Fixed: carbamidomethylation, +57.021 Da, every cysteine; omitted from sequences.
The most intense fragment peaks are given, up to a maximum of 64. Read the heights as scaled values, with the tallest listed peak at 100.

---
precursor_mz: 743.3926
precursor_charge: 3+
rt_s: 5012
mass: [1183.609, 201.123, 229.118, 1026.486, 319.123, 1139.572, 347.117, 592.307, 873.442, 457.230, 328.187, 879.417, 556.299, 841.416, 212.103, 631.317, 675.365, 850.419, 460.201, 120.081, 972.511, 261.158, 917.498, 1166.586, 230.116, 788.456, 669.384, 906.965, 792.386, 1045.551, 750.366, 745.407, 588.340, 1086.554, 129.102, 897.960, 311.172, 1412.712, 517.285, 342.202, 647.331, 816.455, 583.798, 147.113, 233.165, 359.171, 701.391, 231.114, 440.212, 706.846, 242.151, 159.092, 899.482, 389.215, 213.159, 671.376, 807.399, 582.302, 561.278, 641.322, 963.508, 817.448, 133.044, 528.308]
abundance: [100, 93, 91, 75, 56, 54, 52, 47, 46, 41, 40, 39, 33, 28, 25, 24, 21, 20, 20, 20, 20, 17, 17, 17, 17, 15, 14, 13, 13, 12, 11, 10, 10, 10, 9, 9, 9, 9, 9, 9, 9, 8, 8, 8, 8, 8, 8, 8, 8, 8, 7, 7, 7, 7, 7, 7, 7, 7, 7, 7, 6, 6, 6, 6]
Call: DIVEVLFTQPNVELNQQNK
P(correct): 99%
Mods: none
Mass error: +3.4 ppm
Bond coverage: 15 of 18
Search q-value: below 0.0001
From protein: Osteoclast-stimulating factor 1 (Ostf1, Q62422)
Protein positions: 120-138
Protein's organism: Mus musculus
Measured neutral mass: 2227.156 Da
Order not shown by the fragments: D1-I2, E13-L14, N15-Q16
What each peak is: imm(F) at 120.08, y1-H2O at 129.10, y1 at 147.11, a2 at 201.12, internal PN at 212.10, internal IV at 213.16, b2 at 229.12, y2 at 261.16, internal PNV at 311.17, b3 at 328.19, internal IVE at 342.20, y3 at 389.22, internal PNVE at 440.21, b4 at 457.23, b5 at 556.30, y10-NH3^2+ at 583.80, y10^2+ at 592.31, y5 at 631.32, y11-H2O^2+ at 647.33, b6 at 669.38, a7 at 788.46, b7 at 816.46, y7 at 873.44, b8-H2O at 899.48, b8 at 917.50, y8 at 972.51, b9 at 1045.55, y9 at 1086.55, y10-NH3 at 1166.59, y10 at 1183.61, y12 at 1412.71

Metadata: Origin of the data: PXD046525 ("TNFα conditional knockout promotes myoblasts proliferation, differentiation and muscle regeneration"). Organism: Mus musculus. Recorded for this sample: material: primary myoblasts; genotype: floxed control (Tnf flox); time: 2 days differentiation; extract: cytoplasmic protein fraction. Protein cleavage by trypsin. Acquisition: HCD on Orbitrap Exploris 480.